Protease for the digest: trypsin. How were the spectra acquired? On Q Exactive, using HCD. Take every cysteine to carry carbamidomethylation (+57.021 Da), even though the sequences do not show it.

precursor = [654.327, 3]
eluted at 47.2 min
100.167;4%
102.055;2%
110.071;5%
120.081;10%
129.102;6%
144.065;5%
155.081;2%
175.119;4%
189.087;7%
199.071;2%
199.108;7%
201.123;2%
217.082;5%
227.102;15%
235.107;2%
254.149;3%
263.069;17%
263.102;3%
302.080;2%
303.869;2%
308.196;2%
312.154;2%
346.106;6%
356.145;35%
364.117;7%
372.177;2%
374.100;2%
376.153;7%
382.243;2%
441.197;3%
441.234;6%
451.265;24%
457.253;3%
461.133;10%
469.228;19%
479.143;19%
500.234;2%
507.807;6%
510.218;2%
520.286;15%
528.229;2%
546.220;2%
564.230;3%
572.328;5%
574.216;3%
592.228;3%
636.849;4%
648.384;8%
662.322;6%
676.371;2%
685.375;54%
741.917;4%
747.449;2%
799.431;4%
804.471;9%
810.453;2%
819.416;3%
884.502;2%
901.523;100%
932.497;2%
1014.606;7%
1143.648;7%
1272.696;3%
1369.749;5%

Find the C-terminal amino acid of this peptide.
Arginine [R].

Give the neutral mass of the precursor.
Computed: 1959.959 Da. Method: (m/z − 1.00728) × 3.

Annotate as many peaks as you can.
175.12 is y1+ +R, 520.29 is y4+ +PFT, 648.38 is y5+ +K, 747.45 is y6+ +V, 804.47 is y7+ +G, 901.52 is y8+ +P, 451.27 is y8++, 1014.61 is y9+ +L, 507.81 is y9++, 1143.65 is y10+ +E, 572.33 is y10++, 1272.70 is y11+ +E, 636.85 is y11++, 1369.75 is y12+ +P, 685.38 is y12++, 741.92 is y13++ +L, 799.43 is y14++ +D, 217.08 is b2+ +DT, 364.12 is b3+ +M(ox), 479.14 is b4+ +D, 592.23 is b5+ +L, 884.50 is y8-NH3+, 676.37 is y12-H2O++, 199.07 is b2-H2O+, 346.11 is b3-H2O+, 461.13 is b4-H2O+, 528.23 is b5-CH4SO+, 574.22 is b5-H2O+, 189.09 is a2+, 564.23 is a5+, 155.08 is PG internal, 199.11 is PE-CO internal, 227.10 is PE internal, 254.15 is PGV internal, 263.07 is M(ox)D internal, 356.15 is PEE internal, 372.18 is EEL internal, 376.15 is M(ox)DL internal, 382.24 is PGVK internal, 469.23 is LPEE internal, 102.06 is immonium E, 120.08 is immonium F

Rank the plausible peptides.
DTM(ox)DLPEELPGVKPFTR [99%]

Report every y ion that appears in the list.
y1, y4, y5, y6, y7, y8, y9, y10, y11, y12, y13 and y14.

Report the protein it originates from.
Methylmalonyl-CoA mutase, mitochondrial (MMUT, P22033), residues 77 to 93.